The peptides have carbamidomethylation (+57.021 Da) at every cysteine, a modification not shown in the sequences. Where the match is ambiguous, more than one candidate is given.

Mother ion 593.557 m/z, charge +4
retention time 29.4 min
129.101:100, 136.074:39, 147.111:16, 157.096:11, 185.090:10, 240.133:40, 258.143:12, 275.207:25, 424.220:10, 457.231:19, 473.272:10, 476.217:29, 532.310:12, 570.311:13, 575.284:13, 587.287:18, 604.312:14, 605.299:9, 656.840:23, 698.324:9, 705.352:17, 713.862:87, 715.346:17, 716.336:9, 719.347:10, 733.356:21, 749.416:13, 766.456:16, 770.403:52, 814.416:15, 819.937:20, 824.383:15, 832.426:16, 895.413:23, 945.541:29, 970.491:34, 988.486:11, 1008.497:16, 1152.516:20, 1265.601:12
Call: EKPSYQVINWRPPEDQEKK
Probability correct: 99%
Modifications: none; Elemental formula: C106H163N29O33; Theoretical neutral mass: 2370.1968 Da; Bond coverage: 10 of 18; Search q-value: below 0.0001; Observed mass: 2370.199 Da
Peak labels: Imm-Y 136.074, y1 147.111, b2-H2O 240.133, b2 258.143, y2 275.207, b4-H2O 424.220, internal-NWR 457.231, internal-PSYQ 476.217, y4 532.310, internal-PSYQV 575.284, b5-H2O 587.287, b5 605.299, y10(2+) 656.840, y11(2+) 713.862, b6-H2O 715.346, b6-NH3 716.336, b6 733.356, y12(2+) 770.403, b7-H2O 814.416, y13(2+) 819.937, b7 832.426, y8 970.491

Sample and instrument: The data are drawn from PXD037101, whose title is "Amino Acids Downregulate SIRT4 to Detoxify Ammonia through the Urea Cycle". The biological source of the sample is Mus musculus. The study asks how amino acids regulate ammonia removal and shows that SIRT4 removes lysine carbamylation from ornithine transcarbamylase (OTC K307) to inactivate it. These two runs are carbamyl-lysine-enriched peptide analyses of mouse liver, used to screen for carbamylated proteins. The sample: material: liver; extract: carbamyl-lysine peptide immunoenrichment. Cleaved with trypsin. Spectra from Orbitrap Fusion Lumos, fragmentation method HCD.